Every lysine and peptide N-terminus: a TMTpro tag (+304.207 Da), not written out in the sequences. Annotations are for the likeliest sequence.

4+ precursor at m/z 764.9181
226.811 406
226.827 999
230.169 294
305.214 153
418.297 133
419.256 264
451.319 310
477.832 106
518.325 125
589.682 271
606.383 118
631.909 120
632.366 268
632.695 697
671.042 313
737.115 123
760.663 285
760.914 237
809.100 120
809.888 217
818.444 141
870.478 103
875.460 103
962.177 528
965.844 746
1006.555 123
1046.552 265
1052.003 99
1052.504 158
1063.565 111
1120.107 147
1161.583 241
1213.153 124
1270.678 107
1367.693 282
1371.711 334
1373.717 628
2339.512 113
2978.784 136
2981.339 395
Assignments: y1 +K 451.319, y3++ +AK 477.832, y5++ +QE 606.383, y10+++ 589.682, y11+++ +E 632.695, y12+++ +D 671.042, y13++ +D 1063.565, y14++ +L 1120.107, y15++ +W 1213.153, y15+++ 809.100, b1 +N 419.256, b2 +V 518.325, b3 +N 632.366, b4 +W 818.444, b6 +LD 1046.552, b7 +D 1161.583, b11++ 809.888, b15++ 1052.003, precursor-NH3++++ 760.663, whole tag 305.214, precursor-NH3++++ iso1 760.914, b15++ iso1 1052.504
ID: NVNWLDDEGRDQVQEAKK
ID confidence: 0.99
Formula: C114[13C]21H217N31[15N]6O42
Intensity explained: 46%
Bond coverage: 12 of 17
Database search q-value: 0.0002
Precursor neutral mass: 3055.643 Da
Stretches of unproven order: G9-D11, Q12-V13, Q14-E15, A16-K17

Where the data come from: The proteins had been digested by trypsin. The instrument used was Orbitrap Fusion Lumos.